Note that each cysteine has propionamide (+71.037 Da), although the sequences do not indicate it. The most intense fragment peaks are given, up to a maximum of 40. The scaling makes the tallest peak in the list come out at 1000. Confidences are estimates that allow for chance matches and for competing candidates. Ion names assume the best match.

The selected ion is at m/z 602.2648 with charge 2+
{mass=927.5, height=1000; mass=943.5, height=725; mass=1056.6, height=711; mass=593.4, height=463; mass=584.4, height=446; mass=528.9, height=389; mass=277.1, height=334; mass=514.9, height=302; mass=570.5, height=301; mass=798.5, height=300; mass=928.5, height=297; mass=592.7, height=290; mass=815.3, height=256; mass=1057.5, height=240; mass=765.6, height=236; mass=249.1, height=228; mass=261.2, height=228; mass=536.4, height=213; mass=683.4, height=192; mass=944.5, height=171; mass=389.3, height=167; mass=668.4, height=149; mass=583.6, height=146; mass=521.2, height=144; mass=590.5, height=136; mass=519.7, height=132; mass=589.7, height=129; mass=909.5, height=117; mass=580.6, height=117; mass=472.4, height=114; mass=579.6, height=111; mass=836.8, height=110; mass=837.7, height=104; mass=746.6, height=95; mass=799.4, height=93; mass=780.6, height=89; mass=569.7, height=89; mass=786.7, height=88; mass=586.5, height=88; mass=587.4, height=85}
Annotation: 249.1 a2; 261.2 y2; 277.1 b2; 389.3 y3; 472.4 b7^2+; 521.2 b4; 528.9 y8^2+ or b8^2+; 536.4 y4; 593.4 p-H2O^2+; 668.4 b5; 683.4 y5; 798.5 y6; 799.4 y6 13C; 815.3 b6; 927.5 y7; 928.5 y7 13C; 943.5 b7; 944.5 b7 13C; 1056.6 y8; 1057.5 y8 13C
Candidate sequences:
  FEEDM(ox)FKIE - high
Modifications: oxidation on M5 | Formula: C54H78N10O19S | Backbone bonds with an ion: 7 of 8 | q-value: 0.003 | Neutral mass: 1202.515 Da | Cleavage: one end was not made by the enzyme | Order not shown by the fragments: I8-E9

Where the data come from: The sample was prepared from Clostridioides difficile 630. Sample conditions: strain: 630Δerm; material: cells; extract: cytosolic protein fraction; medium: brain heart infusion (BHI) complex medium; time: late exponential phase; internal standard: 15N-labelled cells grown on 15N-CDCM. Enzymatic digestion was performed using trypsin. Fragment spectra were generated by CID and measured on LTQ Orbitrap Velos. Fragment tolerance: 0.5 m/z.